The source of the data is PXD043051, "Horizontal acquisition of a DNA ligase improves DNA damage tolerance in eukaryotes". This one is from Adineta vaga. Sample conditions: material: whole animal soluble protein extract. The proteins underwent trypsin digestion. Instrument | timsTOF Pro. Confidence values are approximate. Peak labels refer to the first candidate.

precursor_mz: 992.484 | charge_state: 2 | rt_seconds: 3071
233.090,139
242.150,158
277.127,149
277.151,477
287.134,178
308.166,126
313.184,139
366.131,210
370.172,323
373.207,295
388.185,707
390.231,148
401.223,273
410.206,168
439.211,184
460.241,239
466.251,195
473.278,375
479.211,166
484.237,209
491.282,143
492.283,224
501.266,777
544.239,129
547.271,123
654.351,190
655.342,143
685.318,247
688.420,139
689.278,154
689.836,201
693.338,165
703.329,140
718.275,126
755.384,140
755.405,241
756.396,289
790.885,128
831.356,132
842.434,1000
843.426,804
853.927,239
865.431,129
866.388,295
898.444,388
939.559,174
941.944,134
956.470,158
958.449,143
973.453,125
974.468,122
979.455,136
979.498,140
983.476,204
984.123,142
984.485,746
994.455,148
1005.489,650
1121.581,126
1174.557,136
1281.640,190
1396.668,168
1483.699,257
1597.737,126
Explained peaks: 390.231 is y3; 491.282 is y4; 654.351 is y5; 755.384 is y6; 842.434 is y7; 1005.489 is y8; 1281.640 is y10; 1396.668 is y11; 1483.699 is y12; 898.444 is y15^2; 941.944 is y16^2; 388.185 is b4; 501.266 is b5; 703.329 is b7; 866.388 is b8; 373.207 is y3-17; 473.278 is y4-18; 689.836 is y11-18^2; 853.927 is y14-18^2; 370.172 is b4-18; 484.237 is b5-17; 685.318 is b7-18; 983.476 is prec-18^2; 242.150 is internal QI; 287.134 is internal SAQ; 366.131 is internal SDY; 479.211 is internal ISDY
Possible sequences:
#1 TSAQISDYLYSTYTDKK, very strong
Monoisotopic mass: 1982.9473 Da
Explained intensity: 52%
Precursor neutral mass: 1982.953 Da
Order taken from the database: A3-Q4, D15-K17